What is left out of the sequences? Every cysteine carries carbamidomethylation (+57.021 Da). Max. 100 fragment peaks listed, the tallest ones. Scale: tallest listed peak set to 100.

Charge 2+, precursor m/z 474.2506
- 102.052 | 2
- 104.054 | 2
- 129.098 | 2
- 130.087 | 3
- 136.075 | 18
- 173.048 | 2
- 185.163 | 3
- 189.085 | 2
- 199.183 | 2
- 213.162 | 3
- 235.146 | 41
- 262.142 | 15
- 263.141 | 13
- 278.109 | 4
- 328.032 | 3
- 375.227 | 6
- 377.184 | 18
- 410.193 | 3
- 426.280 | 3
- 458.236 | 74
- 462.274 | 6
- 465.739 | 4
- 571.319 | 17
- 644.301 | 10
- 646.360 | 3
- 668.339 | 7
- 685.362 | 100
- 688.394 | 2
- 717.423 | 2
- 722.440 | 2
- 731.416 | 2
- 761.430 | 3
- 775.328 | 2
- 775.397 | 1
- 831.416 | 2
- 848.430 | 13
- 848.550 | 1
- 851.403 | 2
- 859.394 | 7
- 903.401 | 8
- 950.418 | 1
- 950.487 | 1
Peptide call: VYNLPADR [99%]
Modified residues: none
Molecular formula: C42H66N12O13
Backbone bonds with an ion: 4 of 7
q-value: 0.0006
Precursor neutral mass: 946.487 Da
Residues the ladder does not order: P5-R8
Annotated peaks: 458.236 y4; 571.319 y5; 685.362 y6; 848.430 y7; 263.141 b2; 377.184 b3; 668.339 y6-NH3; 831.416 y7-NH3; 235.146 a2; 465.739 parent-NH3²⁺; 136.075 immonium Y

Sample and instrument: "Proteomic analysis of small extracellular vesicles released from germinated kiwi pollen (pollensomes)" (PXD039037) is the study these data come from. The sample was obtained from Actinidia chinensis. Sample conditions: material: extracellular vesicles from pollen; treatment: germinated pollen; medium: germination medium (10% sucrose, boric acid, calcium nitrate). Digestion protease: trypsin. Note that the instrument was TripleTOF 6600.